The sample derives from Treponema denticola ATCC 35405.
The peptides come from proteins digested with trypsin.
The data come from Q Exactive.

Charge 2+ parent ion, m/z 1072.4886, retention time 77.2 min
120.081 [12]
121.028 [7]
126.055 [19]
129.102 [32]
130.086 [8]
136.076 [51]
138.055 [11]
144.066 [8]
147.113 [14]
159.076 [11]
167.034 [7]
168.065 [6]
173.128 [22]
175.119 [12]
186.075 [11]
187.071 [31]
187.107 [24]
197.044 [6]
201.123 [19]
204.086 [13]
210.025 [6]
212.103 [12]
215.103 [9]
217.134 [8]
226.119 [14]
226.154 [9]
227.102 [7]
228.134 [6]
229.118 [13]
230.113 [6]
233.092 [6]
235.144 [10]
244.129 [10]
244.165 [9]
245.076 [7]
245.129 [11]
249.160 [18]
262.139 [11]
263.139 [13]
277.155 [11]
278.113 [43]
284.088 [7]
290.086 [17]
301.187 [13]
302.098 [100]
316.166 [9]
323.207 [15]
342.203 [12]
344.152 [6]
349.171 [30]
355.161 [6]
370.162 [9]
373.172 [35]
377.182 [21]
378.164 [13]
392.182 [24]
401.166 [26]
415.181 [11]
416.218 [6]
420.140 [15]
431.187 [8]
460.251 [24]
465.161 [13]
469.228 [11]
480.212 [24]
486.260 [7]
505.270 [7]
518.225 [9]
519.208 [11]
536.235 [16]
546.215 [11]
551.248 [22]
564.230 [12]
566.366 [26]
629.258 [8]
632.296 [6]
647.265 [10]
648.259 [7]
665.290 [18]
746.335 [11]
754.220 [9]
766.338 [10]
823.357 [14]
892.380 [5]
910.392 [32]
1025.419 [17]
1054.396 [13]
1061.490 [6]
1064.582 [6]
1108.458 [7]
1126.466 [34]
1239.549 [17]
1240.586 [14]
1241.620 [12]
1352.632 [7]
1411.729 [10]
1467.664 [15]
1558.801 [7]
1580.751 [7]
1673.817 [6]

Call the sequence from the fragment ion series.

A precursor at m/z 1072.4886 with charge 2+ means a neutral mass of 2142.963 Da.

y series, reading in from the C-terminus, initial value water plus a proton (19.018):
y1 147.113: +128.095 = K
y2 262.139: +115.026 = D
y3 349.171: +87.032 = S
y4 480.212: +131.041 = M
y5 551.248: +71.036 = A
y6 665.290: +114.042 = N
y7 766.338: +101.048 = T
y8 823.357: +57.019 = G
y9 910.392: +87.035 = S
y10 1025.419: +115.027 = D
y11 1126.466: +101.047 = T
y12 1239.549: +113.083 = L/I
y13 1352.632: +113.083 = L/I
y14 1467.664: +115.032 = D
y15 1580.751: +113.087 = L/I
From the last y ion to the intact peptide (MH+): 563.22 = a gap, not read here

With a proton (1.007) as the starting point, the b ladder from the N-terminus reads:
b? 187.071: +186.064 = tentatively W, or A + D, or E + G, order unknown
b? 302.098: +115.027 = D
b? 401.166: +99.068 = V
b? 564.230: +163.064 = Y

Combined: {186.064}DVYLDLLTDSGTNAMSDK. These steps give only the mass of each gap. Any L could be I.

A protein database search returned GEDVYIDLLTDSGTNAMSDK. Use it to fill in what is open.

186.064 Da is GE, whose residues add up to 186.064.
Calculated mass 2142.963 Da; observed 2142.963 Da.

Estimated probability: 99%
Fragment matches:
mz,ion
129.10,y1-18
130.09,y1-17
136.08,imm(Y)
147.11,y1
159.08,a2
187.07,b2
244.13,y2-18
262.14,y2
284.09,b3-18
302.10,b3
342.20,internal IDL
349.17,y3
373.17,a4
378.16,internal DVY
392.18,internal YID
401.17,b4
480.21,y4
536.24,a5
546.22,b5-18
551.25,y5
564.23,b5
648.26,y6-17
665.29,y6
766.34,y7
823.36,y8
892.38,y9-18
910.39,y9
1025.42,y10
1108.46,y11-18
1126.47,y11
1239.55,y12
1352.63,y13
1467.66,y14
1580.75,y15